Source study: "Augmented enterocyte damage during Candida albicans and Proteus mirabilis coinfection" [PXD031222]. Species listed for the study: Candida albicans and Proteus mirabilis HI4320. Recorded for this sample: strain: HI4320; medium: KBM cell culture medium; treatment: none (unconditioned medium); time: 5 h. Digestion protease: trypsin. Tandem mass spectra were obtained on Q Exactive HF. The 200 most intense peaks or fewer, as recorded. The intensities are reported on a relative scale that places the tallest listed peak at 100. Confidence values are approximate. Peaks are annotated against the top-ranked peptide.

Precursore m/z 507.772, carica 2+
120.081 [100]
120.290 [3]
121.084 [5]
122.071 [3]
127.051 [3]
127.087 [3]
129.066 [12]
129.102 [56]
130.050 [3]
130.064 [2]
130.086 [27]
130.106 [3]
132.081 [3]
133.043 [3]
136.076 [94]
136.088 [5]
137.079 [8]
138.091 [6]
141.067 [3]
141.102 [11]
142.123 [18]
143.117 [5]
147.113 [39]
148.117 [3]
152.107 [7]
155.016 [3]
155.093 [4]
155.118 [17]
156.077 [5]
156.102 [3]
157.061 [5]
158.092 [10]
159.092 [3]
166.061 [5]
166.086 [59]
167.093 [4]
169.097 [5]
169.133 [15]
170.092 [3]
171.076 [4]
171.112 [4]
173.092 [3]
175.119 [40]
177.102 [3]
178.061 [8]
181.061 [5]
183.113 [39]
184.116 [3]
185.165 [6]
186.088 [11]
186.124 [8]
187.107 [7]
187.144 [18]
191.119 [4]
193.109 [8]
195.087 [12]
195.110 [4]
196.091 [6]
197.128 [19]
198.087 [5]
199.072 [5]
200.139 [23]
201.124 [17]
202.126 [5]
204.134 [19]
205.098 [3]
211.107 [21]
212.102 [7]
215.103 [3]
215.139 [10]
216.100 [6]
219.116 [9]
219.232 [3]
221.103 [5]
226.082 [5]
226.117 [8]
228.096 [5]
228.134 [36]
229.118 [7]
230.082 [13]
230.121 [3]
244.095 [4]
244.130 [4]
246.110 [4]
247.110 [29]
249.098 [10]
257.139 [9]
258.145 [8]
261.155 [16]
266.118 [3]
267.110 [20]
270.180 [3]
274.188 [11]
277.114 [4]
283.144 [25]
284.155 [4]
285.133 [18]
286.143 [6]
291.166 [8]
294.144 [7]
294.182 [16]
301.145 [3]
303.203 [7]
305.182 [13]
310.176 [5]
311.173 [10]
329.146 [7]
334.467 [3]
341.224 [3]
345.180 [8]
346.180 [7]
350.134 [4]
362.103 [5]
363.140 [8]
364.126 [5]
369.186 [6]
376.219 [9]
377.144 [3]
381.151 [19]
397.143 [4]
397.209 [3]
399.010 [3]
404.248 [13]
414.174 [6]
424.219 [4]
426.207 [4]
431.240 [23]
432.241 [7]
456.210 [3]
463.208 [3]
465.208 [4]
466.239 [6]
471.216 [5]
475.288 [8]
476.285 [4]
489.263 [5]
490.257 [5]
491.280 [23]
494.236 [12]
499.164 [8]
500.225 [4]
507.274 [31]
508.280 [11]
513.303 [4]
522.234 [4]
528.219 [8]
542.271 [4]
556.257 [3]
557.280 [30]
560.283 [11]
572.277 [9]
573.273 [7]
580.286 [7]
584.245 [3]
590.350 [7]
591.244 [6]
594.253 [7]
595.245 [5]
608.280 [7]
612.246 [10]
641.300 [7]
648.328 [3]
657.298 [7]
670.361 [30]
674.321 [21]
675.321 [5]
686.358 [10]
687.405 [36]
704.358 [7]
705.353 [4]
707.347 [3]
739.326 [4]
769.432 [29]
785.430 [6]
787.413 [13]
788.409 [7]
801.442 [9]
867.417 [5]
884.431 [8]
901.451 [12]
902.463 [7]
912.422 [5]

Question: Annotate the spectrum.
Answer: 147.113 (y1 +K) | 294.182 (y2 +F) | 431.240 (y3 +H) | 560.283 (y4 +E) | 674.321 (y5 +N) | 787.413 (y6 +I) | 901.451 (y7 +N) | 228.134 (b2 +IN) | 129.102 (y1-H2O) | 130.086 (y1-NH3) | 542.271 (y4-H2O) | 657.298 (y5-NH3) | 884.431 (y7-NH3) | 211.107 (b2-NH3) | 426.207 (b7-NH3++) | 200.139 (a2) | 363.140 (int. NEH-H2O) | 381.151 (int. NEH) | 414.174 (int. EHF) | 494.236 (int. INEH) | 528.219 (int. NEHF) | 120.081 (immonium F) | 121.084 (immonium F isotope) | 148.117 (y1 isotope) | 432.241 (y3 isotope) | 675.321 (y5 isotope) | 788.409 (y6 isotope)

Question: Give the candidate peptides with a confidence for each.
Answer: ININEHFK
Probability: 99%
Another precursor seems to contribute: LTNPVSTGVK [z=2] - 215.139 (b2) | 303.203 (y3) | 404.248 (y4) | 491.280 (y5) | 590.350 (y6) | 687.405 (y7) | 801.442 (y8)